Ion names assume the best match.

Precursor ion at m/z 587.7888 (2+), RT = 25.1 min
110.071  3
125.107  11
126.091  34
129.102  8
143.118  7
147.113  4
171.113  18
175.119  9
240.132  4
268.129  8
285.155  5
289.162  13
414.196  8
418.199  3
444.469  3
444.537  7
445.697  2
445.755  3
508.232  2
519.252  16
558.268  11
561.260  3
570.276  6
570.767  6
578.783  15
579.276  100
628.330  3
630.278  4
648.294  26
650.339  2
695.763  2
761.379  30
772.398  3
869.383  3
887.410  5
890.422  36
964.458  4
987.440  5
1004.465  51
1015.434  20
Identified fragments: y1 +R at 175.12 | y2 +N at 289.16 | y4 +TE at 519.25 | y5 +E at 648.29 | y6 +L at 761.38 | y7 +E at 890.42 | y8 +N at 1004.47 | b1 +(ac)-K at 171.11 | b2 +N at 285.16 | b3 +E at 414.20 | y5-H2O at 630.28 | y8-NH3 at 987.44 | b2-NH3 at 268.13 | b7-NH3 at 869.38 | a1 at 143.12 | prec-H2O(2+) at 578.78 | prec-NH3(2+) at 579.28
Sequence: (ac)-KNELETENR
ID confidence: 99%
Chemical formula: C47H79N15O20
Calculated mass: 1173.5626 Da
Measured neutral mass: 1173.563 Da
Stretches of unproven order: T6-E7

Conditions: Organism: Homo sapiens. For digestion, trypsin was used. Fragment ions were generated by HCD.